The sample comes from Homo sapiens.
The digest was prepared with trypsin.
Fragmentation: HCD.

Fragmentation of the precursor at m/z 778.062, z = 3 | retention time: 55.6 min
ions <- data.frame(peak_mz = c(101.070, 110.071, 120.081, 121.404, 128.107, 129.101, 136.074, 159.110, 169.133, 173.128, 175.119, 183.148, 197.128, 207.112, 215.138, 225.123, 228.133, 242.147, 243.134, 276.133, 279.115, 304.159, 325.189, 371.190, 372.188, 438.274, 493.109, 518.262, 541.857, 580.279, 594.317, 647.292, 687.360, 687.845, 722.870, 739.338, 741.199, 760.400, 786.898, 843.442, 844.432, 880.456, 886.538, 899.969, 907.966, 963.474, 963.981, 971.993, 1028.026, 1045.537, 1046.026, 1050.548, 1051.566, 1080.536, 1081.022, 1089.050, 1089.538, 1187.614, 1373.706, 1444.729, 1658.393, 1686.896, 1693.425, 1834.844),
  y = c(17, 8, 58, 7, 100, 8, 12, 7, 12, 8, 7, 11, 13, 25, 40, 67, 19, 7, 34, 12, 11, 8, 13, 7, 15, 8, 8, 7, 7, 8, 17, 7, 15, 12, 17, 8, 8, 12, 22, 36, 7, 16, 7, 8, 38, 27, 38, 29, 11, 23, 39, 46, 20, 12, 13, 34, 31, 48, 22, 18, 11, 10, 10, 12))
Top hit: [Acetyl]-LSFQELQAWHGLQTFSLER
Assignment confidence: very high
Mods: acetylation on the N-terminus
Explained intensity: 68%
Cleavages seen: 13 of 18
Matched peaks: 175.119 (y1+ +R); 304.159 (y2+ +E); 880.456 (y7+); 1050.548 (y9+ +GL); 1187.614 (y10+ +H); 594.317 (y10++); 1373.706 (y11+ +W); 687.360 (y11++); 1444.729 (y12+ +A); 722.870 (y12++); 786.898 (y13++ +Q); 843.442 (y14++ +L); 907.966 (y15++ +E); 971.993 (y16++ +Q); 1045.537 (y17++ +F); 1089.050 (y18++ +S); 243.134 (b2+ +[Acetyl]-LS); 518.262 (b4+ +FQ); 647.292 (b5+ +E); 760.400 (b6+ +L); 963.474 (y16-NH3++); 1080.536 (y18-NH3++); 225.123 (b2-H2O+); 372.188 (b3-H2O+); 128.107 (a1+); 215.138 (a2+); 276.133 (internal-FQ); 101.070 (immonium Q); 110.071 (immonium H); 120.081 (immonium F); 963.981 (y16-NH3++ iso1)